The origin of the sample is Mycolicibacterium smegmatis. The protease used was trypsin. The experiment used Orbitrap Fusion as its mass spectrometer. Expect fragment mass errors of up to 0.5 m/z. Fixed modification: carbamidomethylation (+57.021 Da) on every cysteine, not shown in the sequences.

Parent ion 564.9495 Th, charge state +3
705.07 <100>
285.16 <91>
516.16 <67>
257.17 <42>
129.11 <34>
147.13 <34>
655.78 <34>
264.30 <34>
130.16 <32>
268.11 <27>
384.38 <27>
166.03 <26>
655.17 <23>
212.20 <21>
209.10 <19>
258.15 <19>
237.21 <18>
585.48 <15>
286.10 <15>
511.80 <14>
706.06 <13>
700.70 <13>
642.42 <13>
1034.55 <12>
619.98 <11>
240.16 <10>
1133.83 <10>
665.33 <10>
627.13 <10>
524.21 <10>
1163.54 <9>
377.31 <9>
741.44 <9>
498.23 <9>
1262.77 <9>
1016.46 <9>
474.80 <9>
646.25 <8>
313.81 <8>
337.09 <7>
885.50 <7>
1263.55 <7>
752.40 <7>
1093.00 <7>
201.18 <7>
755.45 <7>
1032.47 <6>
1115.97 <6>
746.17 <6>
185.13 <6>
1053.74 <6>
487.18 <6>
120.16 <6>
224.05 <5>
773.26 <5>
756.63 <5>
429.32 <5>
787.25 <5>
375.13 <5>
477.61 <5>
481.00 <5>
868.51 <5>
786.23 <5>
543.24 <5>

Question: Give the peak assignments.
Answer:
  705.07 y12²⁺
  285.16 b2
  516.16 y13³⁺
  257.17 a2
  129.11 y1-H2O
  147.13 y1
  655.78 y11²⁺
  384.38 b3
  585.48 b10²⁺
  511.80 b9-H2O²⁺
  619.98 y10²⁺
  524.21 y4
  377.31 y3
  313.81 y7³⁺
  755.45 b7
  773.26 y13²⁺

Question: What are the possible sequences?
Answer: FHVANSVREEFTEK [99%]

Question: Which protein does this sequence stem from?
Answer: Succinate semialdehyde dehydrogenase (MSMEI_5386, I7G7Z8), residues 295 to 308.

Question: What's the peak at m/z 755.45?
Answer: Peak at m/z 755.45, assigned b7: the first 7 residues (FHVANSV), charge 1+.

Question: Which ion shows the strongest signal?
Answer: That peak, m/z 705.07, is y12²⁺: the last 12 residues (VANSVREEFTEK), charge 2+.